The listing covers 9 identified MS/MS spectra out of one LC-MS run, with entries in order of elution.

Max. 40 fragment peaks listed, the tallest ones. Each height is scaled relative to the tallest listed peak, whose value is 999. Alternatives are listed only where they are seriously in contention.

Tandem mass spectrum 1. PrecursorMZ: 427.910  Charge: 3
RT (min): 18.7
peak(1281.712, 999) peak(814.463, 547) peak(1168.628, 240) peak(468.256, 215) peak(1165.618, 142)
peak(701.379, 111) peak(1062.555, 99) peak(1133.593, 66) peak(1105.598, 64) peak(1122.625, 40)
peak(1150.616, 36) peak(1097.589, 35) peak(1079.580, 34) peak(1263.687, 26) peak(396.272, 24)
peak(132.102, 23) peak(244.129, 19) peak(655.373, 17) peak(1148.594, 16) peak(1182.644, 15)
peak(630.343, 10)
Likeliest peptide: VPRDGRRAGNAL
P(correct): 90%
Fragment assignments: 132.10 y1+, 468.26 b4+, 814.46 y8+, 1062.56 b10-NH3+, 1079.58 b10+, 1122.63 a11+, 1133.59 b11-NH3+, 1150.62 b11+, 1165.62 y11-NH3+, 1182.64 y11+, 1281.71 precursor+

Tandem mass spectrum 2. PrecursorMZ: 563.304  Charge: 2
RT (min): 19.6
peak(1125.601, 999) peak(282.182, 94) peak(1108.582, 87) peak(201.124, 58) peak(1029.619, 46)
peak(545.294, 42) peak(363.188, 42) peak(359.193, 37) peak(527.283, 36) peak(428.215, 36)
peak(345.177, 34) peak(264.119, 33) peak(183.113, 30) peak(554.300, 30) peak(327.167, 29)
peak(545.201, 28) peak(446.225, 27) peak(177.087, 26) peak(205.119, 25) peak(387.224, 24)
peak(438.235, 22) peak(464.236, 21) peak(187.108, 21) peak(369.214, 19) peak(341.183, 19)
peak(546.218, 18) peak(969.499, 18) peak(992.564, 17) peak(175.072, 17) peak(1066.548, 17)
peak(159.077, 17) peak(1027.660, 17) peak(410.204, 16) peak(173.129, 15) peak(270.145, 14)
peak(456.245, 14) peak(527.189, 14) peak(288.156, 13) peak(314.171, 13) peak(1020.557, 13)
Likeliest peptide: RPEEGRPVVS
P(correct): 90%
Fragment assignments: 187.11 y2-H2O+, 205.12 y2+, 363.19 b6++, 428.22 y8-NH3++, 554.30 precursor-H2O++, 969.50 y9+, 992.56 a9+, 1020.56 b9+, 1125.60 precursor+

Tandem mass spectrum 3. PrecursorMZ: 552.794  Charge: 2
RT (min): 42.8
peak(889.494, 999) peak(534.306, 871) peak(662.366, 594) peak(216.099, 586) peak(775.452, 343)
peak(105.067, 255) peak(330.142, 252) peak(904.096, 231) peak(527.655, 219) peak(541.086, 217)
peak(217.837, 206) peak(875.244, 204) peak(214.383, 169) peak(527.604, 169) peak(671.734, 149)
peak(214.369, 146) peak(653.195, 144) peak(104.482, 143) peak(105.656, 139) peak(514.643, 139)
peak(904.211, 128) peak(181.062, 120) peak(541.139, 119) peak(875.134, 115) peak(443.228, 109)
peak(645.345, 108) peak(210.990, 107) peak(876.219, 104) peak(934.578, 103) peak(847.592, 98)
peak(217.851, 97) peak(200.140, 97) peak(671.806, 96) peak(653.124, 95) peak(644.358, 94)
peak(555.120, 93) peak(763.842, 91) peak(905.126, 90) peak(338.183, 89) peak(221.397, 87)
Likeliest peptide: SQNIQPVRY
P(correct): 99%
Fragment assignments: 216.10 b2+, 330.14 b3+, 338.18 y2+, 443.23 b4+, 534.31 y4+, 645.35 y5-NH3+, 662.37 y5+, 775.45 y6+, 889.49 y7+

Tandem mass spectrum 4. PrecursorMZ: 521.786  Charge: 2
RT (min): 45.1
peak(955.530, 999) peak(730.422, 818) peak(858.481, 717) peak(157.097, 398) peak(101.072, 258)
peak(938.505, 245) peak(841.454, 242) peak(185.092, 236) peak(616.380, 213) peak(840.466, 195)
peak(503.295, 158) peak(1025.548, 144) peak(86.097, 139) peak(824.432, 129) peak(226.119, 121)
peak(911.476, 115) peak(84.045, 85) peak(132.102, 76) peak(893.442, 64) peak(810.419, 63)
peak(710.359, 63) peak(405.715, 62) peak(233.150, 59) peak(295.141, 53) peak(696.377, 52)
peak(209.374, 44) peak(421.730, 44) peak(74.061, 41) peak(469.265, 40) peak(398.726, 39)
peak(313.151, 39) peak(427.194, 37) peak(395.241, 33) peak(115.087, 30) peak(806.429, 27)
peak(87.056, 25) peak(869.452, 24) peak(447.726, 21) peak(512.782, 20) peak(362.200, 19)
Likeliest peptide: SPQNLRNTL
P(correct): 99%
Fragment assignments: 74.06 imm(T), 84.05 imm(Q-NH3), 86.10 imm(L/I), 87.06 imm(N), 101.07 imm(Q), 132.10 y1+, 157.10 a2+, 185.09 b2+, 226.12 int. PQ, 233.15 y2+, 295.14 b3-H2O+, 313.15 b3+, 405.72 b7++, 427.19 b4+, 447.73 b8-NH3++, 469.27 y8-H2O++, 503.30 y4+, 512.78 precursor-H2O++, 616.38 y5+, 696.38 b6+, 730.42 y6+, 810.42 b7+, 840.47 y7-H2O+, 841.45 y7-NH3+, 858.48 y7+, 911.48 b8+, 938.51 y8-NH3+, 955.53 y8+

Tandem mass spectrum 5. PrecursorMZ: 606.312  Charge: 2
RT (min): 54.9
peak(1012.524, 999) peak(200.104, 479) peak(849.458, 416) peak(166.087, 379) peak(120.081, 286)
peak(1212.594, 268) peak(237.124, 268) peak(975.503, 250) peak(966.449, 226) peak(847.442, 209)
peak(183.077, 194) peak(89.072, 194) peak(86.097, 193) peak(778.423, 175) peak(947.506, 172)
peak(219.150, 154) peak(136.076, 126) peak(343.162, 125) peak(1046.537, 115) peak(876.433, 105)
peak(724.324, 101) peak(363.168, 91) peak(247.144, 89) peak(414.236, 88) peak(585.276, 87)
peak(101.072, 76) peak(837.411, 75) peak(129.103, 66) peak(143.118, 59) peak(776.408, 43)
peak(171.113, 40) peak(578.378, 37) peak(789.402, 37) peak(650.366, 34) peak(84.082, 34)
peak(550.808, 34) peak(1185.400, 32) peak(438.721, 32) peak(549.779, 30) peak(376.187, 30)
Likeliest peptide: AQYAQRASVAF
P(correct): 99%
Fragment assignments: 101.07 imm(Q), 120.08 imm(F), 136.08 imm(Y), 143.12 int. VA-CO, 166.09 y1+, 171.11 int. VA, 183.08 b2-NH3+, 200.10 b2+, 237.12 y2+, 363.17 b3+, 438.72 b8++, 650.37 y6+, 778.42 y7+, 789.40 b7+, 849.46 y8+, 876.43 b8+, 947.51 a9+, 975.50 b9+, 1012.52 y9+, 1046.54 b10+

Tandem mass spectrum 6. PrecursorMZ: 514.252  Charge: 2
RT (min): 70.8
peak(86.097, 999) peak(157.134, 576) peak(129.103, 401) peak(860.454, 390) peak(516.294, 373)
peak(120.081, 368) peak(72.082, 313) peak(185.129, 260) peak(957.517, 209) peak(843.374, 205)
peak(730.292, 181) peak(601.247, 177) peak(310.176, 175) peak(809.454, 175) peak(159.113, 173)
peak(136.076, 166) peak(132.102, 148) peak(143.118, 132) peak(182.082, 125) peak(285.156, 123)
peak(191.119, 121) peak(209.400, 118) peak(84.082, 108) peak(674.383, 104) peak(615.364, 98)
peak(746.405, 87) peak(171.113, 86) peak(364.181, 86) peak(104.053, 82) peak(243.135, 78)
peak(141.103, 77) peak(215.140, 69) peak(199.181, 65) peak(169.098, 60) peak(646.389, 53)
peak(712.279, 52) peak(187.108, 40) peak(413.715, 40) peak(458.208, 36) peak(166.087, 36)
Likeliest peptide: ALIECGMKY
P(correct): 99%
Fragment assignments: 84.08 imm(K-NH3), 86.10 imm(L/I), 104.05 imm(M), 136.08 imm(Y), 157.13 a2+, 182.08 y1+, 185.13 b2+, 215.14 int. IE-CO, 243.14 int. IE, 310.18 y2+, 601.25 y5+, 712.28 y6-H2O+, 730.29 y6+, 843.37 y7+

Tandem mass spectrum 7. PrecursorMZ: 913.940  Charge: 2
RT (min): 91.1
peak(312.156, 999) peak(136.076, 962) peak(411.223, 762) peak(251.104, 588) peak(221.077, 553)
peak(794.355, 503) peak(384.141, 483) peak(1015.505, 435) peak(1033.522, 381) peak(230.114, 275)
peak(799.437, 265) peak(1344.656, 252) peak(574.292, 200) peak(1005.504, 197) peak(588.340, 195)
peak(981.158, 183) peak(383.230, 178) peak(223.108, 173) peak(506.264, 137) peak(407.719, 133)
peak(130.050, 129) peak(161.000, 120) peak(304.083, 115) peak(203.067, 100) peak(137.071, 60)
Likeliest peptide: QTPITYLSEPVDVYSD
P(correct): 90%
Fragment assignments: 136.08 imm(Y), 203.07 y2-H2O+, 221.08 y2+, 223.11 int. YS-CO, 230.11 b2+, 251.10 int. YS, 312.16 int. PVD, 384.14 y3+, 411.22 int. PVDV, 574.29 int. PVDVY, 588.34 int. PITYL, 794.36 y7+, 799.44 b7-H2O+, 1015.51 b9-H2O+, 1033.52 b9+

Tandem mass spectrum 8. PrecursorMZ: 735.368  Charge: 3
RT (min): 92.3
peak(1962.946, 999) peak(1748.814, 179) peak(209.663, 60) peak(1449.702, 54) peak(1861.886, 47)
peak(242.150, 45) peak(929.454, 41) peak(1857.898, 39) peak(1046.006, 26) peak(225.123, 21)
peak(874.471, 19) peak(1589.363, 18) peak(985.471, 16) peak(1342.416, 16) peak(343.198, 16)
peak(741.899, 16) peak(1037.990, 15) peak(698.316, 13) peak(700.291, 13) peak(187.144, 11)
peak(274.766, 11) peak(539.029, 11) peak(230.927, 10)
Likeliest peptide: IQTLPSDLRRSVLEDMEDS
P(correct): 90%
Fragment assignments: 225.12 b2-NH3+, 242.15 b2+, 343.20 b3+, 1046.01 y18++, 1449.70 y12+, 1748.81 y15+, 1861.89 y16+, 1962.95 y17+

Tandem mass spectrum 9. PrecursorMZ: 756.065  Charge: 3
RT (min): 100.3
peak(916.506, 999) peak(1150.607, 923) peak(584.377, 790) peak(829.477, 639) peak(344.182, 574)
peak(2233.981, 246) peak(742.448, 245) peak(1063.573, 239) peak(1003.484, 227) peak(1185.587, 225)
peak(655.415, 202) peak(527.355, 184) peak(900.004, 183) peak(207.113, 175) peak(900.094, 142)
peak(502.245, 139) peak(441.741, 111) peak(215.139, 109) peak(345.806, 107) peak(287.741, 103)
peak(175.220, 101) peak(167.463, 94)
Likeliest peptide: LTLGGTMGSNALSFSSSAGPGLLK
P(correct): 90%
Fragment assignments: 215.14 b2+, 527.36 y5+, 584.38 y6+, 655.42 y7+, 742.45 y8+, 829.48 y9+, 916.51 y10+, 1003.48 b11+, 1063.57 y11+, 1150.61 y12+, 1185.59 b13-H2O+

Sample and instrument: Organism(s): Homo sapiens. Sample conditions: material: ovarian tumor tissue; clinical group: high-grade serous ovarian carcinoma; extract: MHC class I immunoprecipitated peptides (W6/32). These are peptides measured without any protease digest. Instrument used: Q Exactive HF.